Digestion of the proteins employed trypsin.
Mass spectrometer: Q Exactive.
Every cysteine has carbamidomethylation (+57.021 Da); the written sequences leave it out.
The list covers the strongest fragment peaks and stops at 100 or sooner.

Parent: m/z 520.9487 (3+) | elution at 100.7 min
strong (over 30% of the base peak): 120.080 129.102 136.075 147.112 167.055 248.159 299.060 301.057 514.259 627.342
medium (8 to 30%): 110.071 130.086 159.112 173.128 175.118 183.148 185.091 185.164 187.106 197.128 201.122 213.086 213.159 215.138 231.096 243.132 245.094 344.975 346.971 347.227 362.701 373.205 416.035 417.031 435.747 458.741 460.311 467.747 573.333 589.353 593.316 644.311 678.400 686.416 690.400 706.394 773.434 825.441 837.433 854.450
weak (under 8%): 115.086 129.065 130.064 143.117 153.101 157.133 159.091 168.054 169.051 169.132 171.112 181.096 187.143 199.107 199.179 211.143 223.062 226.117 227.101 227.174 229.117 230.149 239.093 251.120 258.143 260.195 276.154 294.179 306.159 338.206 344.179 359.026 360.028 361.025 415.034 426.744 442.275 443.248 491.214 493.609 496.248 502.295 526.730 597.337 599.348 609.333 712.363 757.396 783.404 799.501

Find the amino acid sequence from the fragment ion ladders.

Neutral mass 1559.824 Da (precursor m/z 520.9487, 3+).

y series, C-terminal end first, starting from the mass of water plus a proton (19.018):
y1 147.112: +128.094 = K
y2 248.159: +101.047 = T
y3 347.227: +99.068 = V
y4 460.311: +113.084 = L/I
y5 589.353: +129.042 = E
y6 690.400: +101.047 = T
y7 837.433: +147.033 = M(+15.99)
MH+ - last y ion: 723.40 = a gap (residues unknown)

The b ions, taken from the N-terminus, build up from a proton (1.007):
b? 514.259: +513.252 = a gap (residues unknown)
b? 627.342: +113.083 = L/I

The complement of y 837.433 lies 97.06 from b 627.342: P

From these steps alone: <513.252>LPM(ox)TELVTK. L is written for L/I.

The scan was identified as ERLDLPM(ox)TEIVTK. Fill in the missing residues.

513.252 = ERLD (calculated 513.255)
Peptide mass: 1559.823 Da (calculated).

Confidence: near certain
Fragment annotation: y(1)-H2O 129.102 | y(1)-NH3 130.086 | y(1) 147.112 | y(2)-H2O 230.149 | y(2) 248.159 | int. TEI 344.179 | y(3) 347.227 | b(6)^2+ 362.701 | y(8)-CH4SO^2+ 435.747 | int. TEIV 443.248 | y(8)-H2O^2+ 458.741 | y(4) 460.311 | y(8)^2+ 467.747 | int. M(ox)TEI 491.214 | b(4)-H2O 496.248 | b(4) 514.259 | y(5) 589.353 | a(5) 599.348 | b(5)-H2O 609.333 | b(5) 627.342 | y(6) 690.400 | y(7)-CH4SO 773.434 | y(7) 837.433